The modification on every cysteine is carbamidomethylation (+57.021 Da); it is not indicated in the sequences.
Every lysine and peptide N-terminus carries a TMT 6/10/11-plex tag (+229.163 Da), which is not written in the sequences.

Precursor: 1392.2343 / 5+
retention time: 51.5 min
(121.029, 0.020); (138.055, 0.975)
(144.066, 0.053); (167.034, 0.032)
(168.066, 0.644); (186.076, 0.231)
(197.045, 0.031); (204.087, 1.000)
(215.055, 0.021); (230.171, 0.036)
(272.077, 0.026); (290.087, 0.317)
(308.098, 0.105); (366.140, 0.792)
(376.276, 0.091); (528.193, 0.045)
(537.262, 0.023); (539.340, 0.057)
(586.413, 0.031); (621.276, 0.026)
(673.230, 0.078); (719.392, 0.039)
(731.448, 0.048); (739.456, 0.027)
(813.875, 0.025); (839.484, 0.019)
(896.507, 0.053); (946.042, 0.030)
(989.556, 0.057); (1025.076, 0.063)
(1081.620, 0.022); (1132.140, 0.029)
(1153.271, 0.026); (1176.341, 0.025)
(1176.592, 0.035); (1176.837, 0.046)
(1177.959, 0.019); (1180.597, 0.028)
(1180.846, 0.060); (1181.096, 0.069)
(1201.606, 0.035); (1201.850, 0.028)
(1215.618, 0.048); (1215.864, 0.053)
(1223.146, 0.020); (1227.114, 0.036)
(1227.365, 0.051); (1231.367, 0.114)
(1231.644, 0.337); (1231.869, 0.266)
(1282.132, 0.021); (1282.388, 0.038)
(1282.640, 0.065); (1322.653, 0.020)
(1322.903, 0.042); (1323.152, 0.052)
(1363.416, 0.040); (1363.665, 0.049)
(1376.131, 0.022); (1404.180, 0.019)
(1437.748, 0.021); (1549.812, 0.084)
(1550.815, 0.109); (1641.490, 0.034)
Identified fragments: 376.276 y1; 731.448 y8++; 839.484 y10++; 896.507 y11++; 946.042 y12++; 989.556 y13++; 1025.076 y14++; 1081.620 y15++; 1132.140 y16++; 1201.606 y28+++; 621.276 b3; 813.875 b11++; 138.055 HexNAc fragment; 144.066 HexNAc fragment; 168.066 HexNAc-2H2O; 186.076 HexNAc-H2O; 204.087 HexNAc; 290.087 NeuGc-H2O; 308.098 NeuGc; 366.140 HexHexNAc; 528.193 Hex2HexNAc; 1180.597 Y0++++; 1231.367 Y1++++; 1282.132 Y2++++; 1322.653 Y3++++; 1641.490 Y1+++; 230.171 whole tag; 1180.846 Y0++++ isotope; 1181.096 Y0++++ 2nd isotope; 1282.388 Y2++++ isotope; 1282.640 Y2++++ 2nd isotope; 1322.903 Y3++++ isotope; 1323.152 Y3++++ 2nd isotope
Interpretation: EM(ox)DIVFHEHQDN(HexNAc4Hex5NeuGc2)GTQDDSLTLASVNTDFAFSLYKK as its M+1 isotope
Confidence: fairly high, 90%
Also possible: none close
Modifications: oxidation on M2 and an N-glycan of composition HexNAc4Hex5NeuGc2 on N12; Elemental formula: C284[13C]12H459N54[15N]3O131S; Intensity explained: 75%; Bonds covered: 12 of 34; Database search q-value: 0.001; Protein: Serine protease inhibitor A3K (Serpina3k, P07759); Measured neutral mass: 6956.135 Da (M+1 peak); Order not fixed by the main ion series: E1-D3, I4-H7, E8-D11, N12-L19, T26-D27, F28-K34

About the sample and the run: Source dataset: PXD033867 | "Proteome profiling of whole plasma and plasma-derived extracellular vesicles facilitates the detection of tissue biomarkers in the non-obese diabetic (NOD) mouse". Organism of origin: Mus musculus. Peptides were generated by digestion with trypsin. Acquired on Q Exactive HF with HCD.